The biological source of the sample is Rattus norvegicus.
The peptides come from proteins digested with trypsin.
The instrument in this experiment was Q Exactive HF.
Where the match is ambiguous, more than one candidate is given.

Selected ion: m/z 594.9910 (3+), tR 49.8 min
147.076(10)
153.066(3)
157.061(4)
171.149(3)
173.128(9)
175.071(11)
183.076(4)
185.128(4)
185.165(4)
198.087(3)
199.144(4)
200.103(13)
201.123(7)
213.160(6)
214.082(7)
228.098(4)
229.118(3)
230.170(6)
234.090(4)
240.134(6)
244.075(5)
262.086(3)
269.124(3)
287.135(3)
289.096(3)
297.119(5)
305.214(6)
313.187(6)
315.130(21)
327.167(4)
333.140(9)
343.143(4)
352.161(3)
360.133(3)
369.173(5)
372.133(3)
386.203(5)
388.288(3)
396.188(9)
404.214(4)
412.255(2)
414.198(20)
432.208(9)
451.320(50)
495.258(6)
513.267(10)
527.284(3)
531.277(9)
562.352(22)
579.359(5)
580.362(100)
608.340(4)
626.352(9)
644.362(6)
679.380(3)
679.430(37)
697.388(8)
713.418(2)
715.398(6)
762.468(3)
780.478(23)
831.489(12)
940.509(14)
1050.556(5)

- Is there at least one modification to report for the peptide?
  Modified: yes (carbamidomethylation on C10 and a TMTpro tag on K14).

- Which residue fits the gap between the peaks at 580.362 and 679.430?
  With a residue mass of 99.068, valine (V) matches the gap of 99.068.

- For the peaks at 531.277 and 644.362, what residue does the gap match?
  The spacing of 113.085 matches leucine or isoleucine (L/I), whose residue mass is 113.084.

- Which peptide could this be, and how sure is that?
  SSGTVVLAQC[Carbamidomethyl]TVEK[TMTpro] (prob. 99%)

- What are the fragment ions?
  m/z 451.32: y1+ +K[TMTpro]
m/z 580.36: y2+ +E
m/z 679.43: y3+ +V
m/z 780.48: y4+ +T
m/z 940.51: y5+ +C[Carbamidomethyl]
m/z 175.07: b2+ +SS
m/z 333.14: b4+ +GT
m/z 432.21: b5+ +V
m/z 531.28: b6+ +V
m/z 644.36: b7+ +L
m/z 715.40: b8+ +A
m/z 562.35: y2-H2O+
m/z 762.47: y4-H2O+
m/z 1050.56: y6-H2O+
m/z 157.06: b2-H2O+
m/z 214.08: b3-H2O+
m/z 315.13: b4-H2O+
m/z 414.20: b5-H2O+
m/z 513.27: b6-H2O+
m/z 626.35: b7-H2O+
m/z 697.39: b8-H2O+
m/z 147.08: a2+
m/z 404.21: a5+
m/z 171.15: int. VV-CO
m/z 173.13: int. TV-CO
m/z 185.13: int. LA
m/z 185.17: int. VL-CO
m/z 199.14: int. VV
m/z 200.10: int. AQ
m/z 201.12: int. TV
m/z 213.16: int. VL
m/z 229.12: int. VE
m/z 234.09: int. C[Carbamidomethyl]T-CO
m/z 244.08: int. C[Carbamidomethyl]T-H2O
m/z 262.09: int. C[Carbamidomethyl]T
m/z 289.10: int. QC[Carbamidomethyl]
m/z 313.19: int. LAQ
m/z 360.13: int. AQC[Carbamidomethyl]
m/z 412.26: int. VLAQ
m/z 305.21: intact tag

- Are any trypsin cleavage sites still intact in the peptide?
  No.

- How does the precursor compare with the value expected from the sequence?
  Compared with the calculated m/z (594.9912), the error amounts to -0.3 ppm.

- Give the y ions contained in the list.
  y1, y2, y3, y4 and y5.